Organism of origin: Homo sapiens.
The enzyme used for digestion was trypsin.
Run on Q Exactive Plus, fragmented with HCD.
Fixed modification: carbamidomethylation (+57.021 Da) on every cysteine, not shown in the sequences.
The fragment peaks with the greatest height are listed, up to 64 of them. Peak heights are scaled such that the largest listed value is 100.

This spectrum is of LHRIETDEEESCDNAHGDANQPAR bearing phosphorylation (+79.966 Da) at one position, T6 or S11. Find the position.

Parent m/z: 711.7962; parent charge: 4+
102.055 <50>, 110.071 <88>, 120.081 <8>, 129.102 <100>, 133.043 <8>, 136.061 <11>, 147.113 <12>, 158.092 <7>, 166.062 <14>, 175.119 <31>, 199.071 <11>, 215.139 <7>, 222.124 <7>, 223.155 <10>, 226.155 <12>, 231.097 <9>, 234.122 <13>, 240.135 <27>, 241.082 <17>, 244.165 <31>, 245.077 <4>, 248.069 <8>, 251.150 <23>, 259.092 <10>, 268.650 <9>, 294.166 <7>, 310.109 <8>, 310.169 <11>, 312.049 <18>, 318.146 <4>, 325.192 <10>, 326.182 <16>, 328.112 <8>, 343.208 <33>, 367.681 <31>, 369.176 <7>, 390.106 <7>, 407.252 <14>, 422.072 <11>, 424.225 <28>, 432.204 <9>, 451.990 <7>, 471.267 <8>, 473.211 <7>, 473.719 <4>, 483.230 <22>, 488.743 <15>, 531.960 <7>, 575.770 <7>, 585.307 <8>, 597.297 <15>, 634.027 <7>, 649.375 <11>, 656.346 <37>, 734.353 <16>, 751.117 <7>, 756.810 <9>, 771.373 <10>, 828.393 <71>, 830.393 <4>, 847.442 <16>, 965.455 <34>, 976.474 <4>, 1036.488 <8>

The evidence from b7++ at 473.211, y14++ at 756.810 and b6 at 830.393 fits T6 and not S11. The location is T6: LHRIET(ph)DEEESCDNAHGDANQPAR.

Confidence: firm
Ion assignments: 102.055 (imm. E); 110.071 (imm. H); 133.043 (imm. C(cam)); 158.092 (y1-NH3); 175.119 (y1); 223.155 (a2); 231.097 (EE-CO internal); 241.082 (EE-H2O internal); 245.077 (DE internal); 248.069 (SC internal); 251.150 (b2); 259.092 (EE internal); 294.166 (HR internal); 325.192 (b5++); 326.182 (y3-NH3); 343.208 (y3); 390.106 (CDN internal); 407.252 (b3); 424.225 (b7-H3PO4++); 471.267 (y4); 473.211 (b7++); 483.230 (y9++); 488.743 (b8-H3PO4++); 575.770 (y11++); 585.307 (y5); 649.375 (b5); 656.346 (y6); 756.810 (y14++); 771.373 (y7); 828.393 (y8); 830.393 (b6); 847.442 (b7-H3PO4); 965.455 (y9); 976.474 (b8-H3PO4); 1036.488 (y10)